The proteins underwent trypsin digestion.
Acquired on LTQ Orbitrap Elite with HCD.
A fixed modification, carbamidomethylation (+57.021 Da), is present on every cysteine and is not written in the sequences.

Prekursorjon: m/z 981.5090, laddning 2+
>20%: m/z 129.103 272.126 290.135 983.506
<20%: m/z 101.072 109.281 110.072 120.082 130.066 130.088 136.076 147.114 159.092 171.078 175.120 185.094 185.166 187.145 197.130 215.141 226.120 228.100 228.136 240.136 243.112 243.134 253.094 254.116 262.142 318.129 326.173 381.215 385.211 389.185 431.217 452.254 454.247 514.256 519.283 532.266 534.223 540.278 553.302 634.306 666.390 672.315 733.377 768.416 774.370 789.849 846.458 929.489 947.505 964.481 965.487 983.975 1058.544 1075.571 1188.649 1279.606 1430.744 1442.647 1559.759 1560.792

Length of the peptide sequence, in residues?
The peptide is 17 residues long.

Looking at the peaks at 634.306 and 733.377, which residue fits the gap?
Taking the difference yields 99.071, in agreement with valine (V), residue mass 99.068.

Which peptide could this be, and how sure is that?
STTLENQIQTIVDEKDK
Est. probability: 99%

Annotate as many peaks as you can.
101.072 (Q immonium); 129.103 (y1-18); 130.088 (y1-17); 147.114 (y1); 171.078 (b2-18); 262.142 (y2); 272.126 (b3-18); 290.135 (b3); 385.211 (b4-18); 514.256 (b5-18); 519.283 (y4); 532.266 (b5); 634.306 (y5); 733.377 (y6); 774.370 (b7); 846.458 (y7); 929.489 (y8-18); 947.505 (y8); 1058.544 (y9-17); 1075.571 (y9); 1188.649 (y10); 1430.744 (y12)

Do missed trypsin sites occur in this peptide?
1, located after K15.

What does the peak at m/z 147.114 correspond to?
You are looking at y1 at m/z 147.114, which corresponds to the last residue (K), charge 1+.

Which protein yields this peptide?
Uncharacterized protein (CAALFM_C404300CA, Q59P99), residues 75 to 91.

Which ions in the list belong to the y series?
y1, y2, y4, y5, y6, y7, y8, y9, y10 and y12.